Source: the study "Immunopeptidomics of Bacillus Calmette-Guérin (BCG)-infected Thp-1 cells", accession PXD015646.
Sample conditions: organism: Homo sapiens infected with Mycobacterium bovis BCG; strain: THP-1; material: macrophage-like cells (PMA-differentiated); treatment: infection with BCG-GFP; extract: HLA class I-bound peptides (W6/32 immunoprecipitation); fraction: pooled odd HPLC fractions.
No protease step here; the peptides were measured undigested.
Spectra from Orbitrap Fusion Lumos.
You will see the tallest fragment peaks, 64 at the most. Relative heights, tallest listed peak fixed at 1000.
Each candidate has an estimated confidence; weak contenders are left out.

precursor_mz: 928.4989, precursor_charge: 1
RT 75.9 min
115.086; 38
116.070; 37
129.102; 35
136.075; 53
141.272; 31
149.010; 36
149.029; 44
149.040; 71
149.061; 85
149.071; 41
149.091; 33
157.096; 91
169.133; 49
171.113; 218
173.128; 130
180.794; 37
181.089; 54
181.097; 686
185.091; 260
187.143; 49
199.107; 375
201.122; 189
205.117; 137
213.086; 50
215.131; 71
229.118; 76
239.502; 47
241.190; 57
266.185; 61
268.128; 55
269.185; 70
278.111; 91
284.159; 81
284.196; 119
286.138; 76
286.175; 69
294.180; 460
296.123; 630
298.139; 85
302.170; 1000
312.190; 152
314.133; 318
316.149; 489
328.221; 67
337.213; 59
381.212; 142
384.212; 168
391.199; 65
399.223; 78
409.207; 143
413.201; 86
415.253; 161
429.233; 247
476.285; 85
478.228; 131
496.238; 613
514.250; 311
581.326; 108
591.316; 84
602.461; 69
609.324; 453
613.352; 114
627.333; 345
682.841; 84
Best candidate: SLDPTLPSV - high, 99%
PTMs: none
Monoisotopic mass: 927.4913 Da
Share of listed intensity explained: 55%
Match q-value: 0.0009
Source protein: Probable E3 ubiquitin-protein ligase HERC1 (HERC1, Q15751)
Residues the ladder does not order: S1-L2, S8-V9
Marked peaks:
m/z 205.117: y2
m/z 302.170: y3
m/z 415.253: y4
m/z 613.352: y6
m/z 201.122: b2
m/z 316.149: b3
m/z 413.201: b4
m/z 514.250: b5
m/z 627.333: b6
m/z 284.159: y3-H2O
m/z 496.238: b5-H2O
m/z 609.324: b6-H2O
m/z 173.128: a2
m/z 294.180: internal-PTL-H2O
m/z 296.123: internal-DPT-H2O
m/z 312.190: internal-PTL
m/z 314.133: internal-DPT
m/z 399.223: internal-TLPS